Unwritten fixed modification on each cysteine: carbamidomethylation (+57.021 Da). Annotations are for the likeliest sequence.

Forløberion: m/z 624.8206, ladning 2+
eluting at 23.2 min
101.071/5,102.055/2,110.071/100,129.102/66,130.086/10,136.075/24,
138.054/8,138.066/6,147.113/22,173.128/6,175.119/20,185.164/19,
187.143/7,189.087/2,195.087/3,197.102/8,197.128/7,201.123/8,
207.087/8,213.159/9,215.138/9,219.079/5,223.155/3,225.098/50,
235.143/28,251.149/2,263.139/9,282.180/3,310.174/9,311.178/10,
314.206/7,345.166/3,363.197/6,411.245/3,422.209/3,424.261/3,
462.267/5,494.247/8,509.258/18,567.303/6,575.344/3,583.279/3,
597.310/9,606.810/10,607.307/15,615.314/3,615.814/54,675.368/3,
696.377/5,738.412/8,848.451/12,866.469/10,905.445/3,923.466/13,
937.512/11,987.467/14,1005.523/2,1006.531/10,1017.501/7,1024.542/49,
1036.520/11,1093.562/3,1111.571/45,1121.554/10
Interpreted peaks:
101.071  imm(Q)
110.071  imm(H)
136.075  imm(Y)
175.119  y1
185.164  internal-LV-CO
189.087  internal-ST
197.102  a2
207.087  b2-H2O
213.159  internal-LV
225.098  b2
363.197  y3
462.267  y4
575.344  y5
615.814  prec-H2O^2+
738.412  y6
848.451  y7-H2O
866.469  y7
937.512  y8
1006.531  y9-H2O
1024.542  y9
1093.562  y10-H2O
1111.571  y10
First choice: HSSAQYLVSTR [99%]
Mods: none
Monoisotopic mass: 1247.6258 Da
Matched intensity: 55%
Bond coverage: 9 of 10
Source protein: Nuclear pore complex protein Nup88 (A0A7M7LJU5)
Neutral mass: 1247.627 Da
Order taken from the database: S9-T10

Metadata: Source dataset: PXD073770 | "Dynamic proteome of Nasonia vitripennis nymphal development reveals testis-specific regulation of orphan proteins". Source organism: Nasonia vitripennis. Digest: trypsin. Recorded on Q Exactive HF.